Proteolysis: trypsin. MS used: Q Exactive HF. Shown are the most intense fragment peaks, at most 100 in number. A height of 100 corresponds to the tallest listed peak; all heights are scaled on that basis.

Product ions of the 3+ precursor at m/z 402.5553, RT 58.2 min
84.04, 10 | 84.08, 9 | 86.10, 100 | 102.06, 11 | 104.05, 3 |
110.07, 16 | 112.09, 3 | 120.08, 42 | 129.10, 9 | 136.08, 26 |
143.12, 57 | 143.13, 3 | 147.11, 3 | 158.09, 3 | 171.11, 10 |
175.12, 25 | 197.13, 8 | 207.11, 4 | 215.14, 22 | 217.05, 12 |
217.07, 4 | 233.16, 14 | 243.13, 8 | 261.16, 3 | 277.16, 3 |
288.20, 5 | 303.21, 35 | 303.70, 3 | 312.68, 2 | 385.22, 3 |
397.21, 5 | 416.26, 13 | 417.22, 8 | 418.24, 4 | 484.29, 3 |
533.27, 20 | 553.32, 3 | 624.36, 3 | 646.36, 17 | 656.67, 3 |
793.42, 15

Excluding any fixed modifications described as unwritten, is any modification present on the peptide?
Yes, namely deamidation on N7.

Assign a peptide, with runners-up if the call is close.
GLELFIN[Deamidated]DKR
Probability: 0.99

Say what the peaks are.
m/z 175.12: y1
m/z 303.21: y2
m/z 418.24: y3
m/z 533.27: y4
m/z 646.36: y5
m/z 793.42: y6
m/z 397.21: y6^2
m/z 171.11: b2
m/z 158.09: y1-17
m/z 143.12: a2
m/z 215.14: internal-LE-28
m/z 233.16: internal-LF-28
m/z 243.13: internal-LE
m/z 261.16: internal-LF
m/z 84.04: imm(E-18)
m/z 84.08: imm(K-17)
m/z 86.10: imm(L/I)
m/z 102.06: imm(E)
m/z 112.09: imm(R-17)
m/z 120.08: imm(F)

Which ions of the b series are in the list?
b2.

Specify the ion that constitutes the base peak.
The signal at m/z 86.10 is annotated imm(L/I): the immonium ion of leucine or isoleucine.

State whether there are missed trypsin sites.
1 missed, following K9.

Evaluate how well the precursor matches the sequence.
Error in ppm: -0.9 (calculated m/z 402.5557).